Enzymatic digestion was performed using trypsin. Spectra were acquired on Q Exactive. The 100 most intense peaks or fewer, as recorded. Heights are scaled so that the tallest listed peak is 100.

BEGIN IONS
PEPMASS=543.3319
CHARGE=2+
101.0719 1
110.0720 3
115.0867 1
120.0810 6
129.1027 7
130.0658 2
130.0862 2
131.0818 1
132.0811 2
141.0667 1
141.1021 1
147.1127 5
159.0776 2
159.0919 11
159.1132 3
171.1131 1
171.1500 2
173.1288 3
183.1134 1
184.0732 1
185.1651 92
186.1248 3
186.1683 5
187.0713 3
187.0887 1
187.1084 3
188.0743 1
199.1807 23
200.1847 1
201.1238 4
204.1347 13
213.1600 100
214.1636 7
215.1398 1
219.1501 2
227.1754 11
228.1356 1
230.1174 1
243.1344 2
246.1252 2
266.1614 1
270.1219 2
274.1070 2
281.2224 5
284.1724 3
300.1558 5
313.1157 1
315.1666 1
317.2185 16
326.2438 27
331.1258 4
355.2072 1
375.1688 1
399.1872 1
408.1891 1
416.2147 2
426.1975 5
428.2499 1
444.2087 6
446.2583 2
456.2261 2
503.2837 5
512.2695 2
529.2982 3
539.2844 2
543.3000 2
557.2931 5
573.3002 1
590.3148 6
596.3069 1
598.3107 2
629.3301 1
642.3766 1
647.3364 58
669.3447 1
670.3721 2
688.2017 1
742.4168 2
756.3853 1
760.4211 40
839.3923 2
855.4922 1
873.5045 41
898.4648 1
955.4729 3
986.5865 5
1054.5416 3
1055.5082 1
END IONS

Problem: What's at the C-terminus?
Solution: K = lysine.

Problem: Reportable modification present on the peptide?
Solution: No, there is none to report.

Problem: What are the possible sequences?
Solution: VLLLGSGELGK (confidence 0.99)

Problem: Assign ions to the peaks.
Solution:
213.1600 b2
185.1651 a2
647.3364 y7
873.5045 y9
760.4211 y8
326.2438 b3
199.1807 internal LL-CO
317.2185 y3
204.1347 y2
227.1754 internal LL
129.1027 y1-H2O
214.1636 b2 M+1
590.3148 y6
503.2837 y5
300.1558 internal GEL
186.1683 a2 M+1
986.5865 y10
147.1127 y1
331.1258 internal GSGE
187.1084 y2-NH3
187.0713 internal GE
186.1248 y2-H2O
446.2583 y4
243.1344 internal EL
130.0862 y1-NH3
159.0776 internal GE-CO
742.4168 y8-H2O
629.3301 y7-H2O
428.2499 y4-H2O
855.4922 y9-H2O
171.1131 internal LG
200.1847 internal LL-CO M+1
315.1666 y7-H2O 2+
215.1398 internal EL-CO
188.0743 internal GE M+1

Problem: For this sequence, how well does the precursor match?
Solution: Calculation gives m/z 543.3319, hence an error of 0.0 ppm.